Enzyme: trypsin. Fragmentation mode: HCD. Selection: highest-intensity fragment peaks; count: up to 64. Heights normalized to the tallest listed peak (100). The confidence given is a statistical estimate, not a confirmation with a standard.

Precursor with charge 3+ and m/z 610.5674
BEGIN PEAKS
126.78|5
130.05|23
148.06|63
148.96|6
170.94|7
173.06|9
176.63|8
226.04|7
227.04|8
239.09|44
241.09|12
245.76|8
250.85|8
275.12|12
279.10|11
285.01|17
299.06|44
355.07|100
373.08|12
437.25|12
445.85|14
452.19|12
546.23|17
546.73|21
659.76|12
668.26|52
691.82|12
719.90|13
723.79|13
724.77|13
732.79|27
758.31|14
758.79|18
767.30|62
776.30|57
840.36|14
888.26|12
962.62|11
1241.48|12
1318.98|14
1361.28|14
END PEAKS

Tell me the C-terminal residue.
Glutamate, E.

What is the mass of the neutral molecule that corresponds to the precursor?
Taking the proton mass 1.00728 off the m/z and then multiplying by 3 gives 1828.680 Da.

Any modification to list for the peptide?
Negative.

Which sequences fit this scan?
- GDQHQHHHNEDESME (high)

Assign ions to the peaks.
y1-H2O (130.05) | y1 (148.06) | b2 (173.06) | internal HH (275.12) | y2 (279.10) | b9(2+) (546.23) | b9(2+) iso1 (546.73) | b11(2+) (668.26) | b12-H2O(2+) (723.79) | b12(2+) (732.79) | b13-H2O(2+) (767.30) | b13(2+) (776.30) | b7 (840.36)

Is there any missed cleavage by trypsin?
None.